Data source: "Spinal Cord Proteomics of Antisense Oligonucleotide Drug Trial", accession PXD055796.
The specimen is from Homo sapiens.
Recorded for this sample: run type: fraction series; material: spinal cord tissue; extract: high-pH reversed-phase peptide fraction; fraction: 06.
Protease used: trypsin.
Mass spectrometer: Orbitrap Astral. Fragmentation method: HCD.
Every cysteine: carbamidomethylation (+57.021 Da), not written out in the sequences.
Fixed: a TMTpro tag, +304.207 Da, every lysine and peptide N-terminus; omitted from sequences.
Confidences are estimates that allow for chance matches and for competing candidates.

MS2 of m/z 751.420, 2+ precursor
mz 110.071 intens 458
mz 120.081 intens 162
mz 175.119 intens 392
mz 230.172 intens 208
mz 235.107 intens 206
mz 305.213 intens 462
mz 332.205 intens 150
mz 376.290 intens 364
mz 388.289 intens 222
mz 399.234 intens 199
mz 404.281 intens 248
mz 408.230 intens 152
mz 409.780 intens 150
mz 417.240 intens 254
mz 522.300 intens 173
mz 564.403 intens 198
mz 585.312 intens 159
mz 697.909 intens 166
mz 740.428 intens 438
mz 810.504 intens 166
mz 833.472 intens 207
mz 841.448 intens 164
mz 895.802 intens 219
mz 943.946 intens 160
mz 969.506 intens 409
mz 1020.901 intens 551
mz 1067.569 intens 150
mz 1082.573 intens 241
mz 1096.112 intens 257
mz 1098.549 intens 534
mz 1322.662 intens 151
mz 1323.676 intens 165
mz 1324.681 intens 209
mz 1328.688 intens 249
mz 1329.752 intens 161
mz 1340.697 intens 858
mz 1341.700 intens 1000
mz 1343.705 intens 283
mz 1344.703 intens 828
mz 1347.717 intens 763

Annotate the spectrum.
120.081 -> immonium F, 175.119 -> y1, 305.213 -> cleaved tag, 376.290 -> a1, 404.281 -> b1, 522.300 -> y4, 833.472 -> b5, 841.448 -> y7, 969.506 -> y8, 1067.569 -> b7, 1098.549 -> y9

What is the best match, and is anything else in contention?
VEQTAFSFLR
ID confidence: 99%